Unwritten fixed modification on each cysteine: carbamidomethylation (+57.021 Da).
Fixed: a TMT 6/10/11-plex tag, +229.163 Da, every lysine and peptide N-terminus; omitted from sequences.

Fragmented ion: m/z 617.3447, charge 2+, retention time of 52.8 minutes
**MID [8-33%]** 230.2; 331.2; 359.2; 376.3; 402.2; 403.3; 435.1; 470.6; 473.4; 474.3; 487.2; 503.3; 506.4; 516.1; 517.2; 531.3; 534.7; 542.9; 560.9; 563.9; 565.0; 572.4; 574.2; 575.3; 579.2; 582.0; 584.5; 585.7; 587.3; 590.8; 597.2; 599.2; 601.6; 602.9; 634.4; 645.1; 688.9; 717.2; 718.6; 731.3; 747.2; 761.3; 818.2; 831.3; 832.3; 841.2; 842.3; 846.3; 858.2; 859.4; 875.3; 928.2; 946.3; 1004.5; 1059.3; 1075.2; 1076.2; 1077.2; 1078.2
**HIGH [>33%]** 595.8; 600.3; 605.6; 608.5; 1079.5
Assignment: EQLMSQIR, very strong, 99%
Elemental formula: C49[13C]4H93N14[15N]O16S; Calculated monoisotopic mass: 1232.6750 Da; Mass error: -0.1 ppm; Share of listed intensity explained: 29%; Cleavages seen: 7 of 7; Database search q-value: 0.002; Protein match: Torsin-3A (TOR3A, Q9H497); Species: Homo sapiens; Order not shown by the fragments: none
Fragment annotation:
mz,ion
331.2,a(1)
359.2,b(1)
487.2,b(2)
503.3,y(4)
600.3,b(3)
608.5,prec-H2O++
634.4,y(5)
731.3,b(4)
747.2,y(6)
818.2,b(5)
875.3,y(7)
946.3,b(6)
1059.3,b(7)

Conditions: The analysed material came from Homo sapiens. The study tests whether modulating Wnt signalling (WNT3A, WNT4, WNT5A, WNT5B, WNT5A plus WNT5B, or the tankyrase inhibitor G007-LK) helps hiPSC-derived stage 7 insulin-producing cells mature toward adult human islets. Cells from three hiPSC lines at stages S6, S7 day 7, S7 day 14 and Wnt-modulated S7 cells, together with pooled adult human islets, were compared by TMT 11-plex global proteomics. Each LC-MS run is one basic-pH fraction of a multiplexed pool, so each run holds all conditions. The sample: run type: fraction series; material: hiPSC-derived pancreatic endocrine cells and adult pancreatic islets (mixed in TMT pool); extract: basic pH reversed-phase peptide fraction. For digestion, trypsin was used. Mass spectrometer: Orbitrap Fusion. Fragmentation method: CID. MS2 resolution: low (0.5 m/z tolerance).